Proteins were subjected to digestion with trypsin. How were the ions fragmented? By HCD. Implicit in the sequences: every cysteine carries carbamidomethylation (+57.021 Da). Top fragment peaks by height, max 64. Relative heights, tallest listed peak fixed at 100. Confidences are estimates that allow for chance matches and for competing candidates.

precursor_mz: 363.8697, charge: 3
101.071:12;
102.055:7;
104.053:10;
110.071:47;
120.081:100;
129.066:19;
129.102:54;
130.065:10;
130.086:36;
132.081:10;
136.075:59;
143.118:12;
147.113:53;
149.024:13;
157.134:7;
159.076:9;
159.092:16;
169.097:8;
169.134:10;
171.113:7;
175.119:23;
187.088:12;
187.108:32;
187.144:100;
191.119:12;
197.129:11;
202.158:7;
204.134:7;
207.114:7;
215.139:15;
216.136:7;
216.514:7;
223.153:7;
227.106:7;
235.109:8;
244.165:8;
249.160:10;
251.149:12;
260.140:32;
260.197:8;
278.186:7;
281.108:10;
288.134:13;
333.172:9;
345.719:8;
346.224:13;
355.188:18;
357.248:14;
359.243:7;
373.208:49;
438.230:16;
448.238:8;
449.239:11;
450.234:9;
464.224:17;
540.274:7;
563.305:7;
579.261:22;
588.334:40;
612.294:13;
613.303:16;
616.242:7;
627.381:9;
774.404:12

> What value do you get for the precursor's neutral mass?
1088.587 Da [(m/z − 1.00728) × 3].

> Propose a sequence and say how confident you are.
TLTWSKPEK
Certainty: 98%
Other candidates: none

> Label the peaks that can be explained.
* 147.113 = y1
* 373.208 = y3
* 187.108 = y3^2
* 588.334 = y5
* 438.230 = y7^2
* 215.139 = b2
* 129.102 = y1-H2O
* 130.086 = y1-NH3
* 197.129 = b2-H2O
* 187.144 = a2
* 102.055 = immonium E
* 159.092 = immonium W

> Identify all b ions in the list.
b2.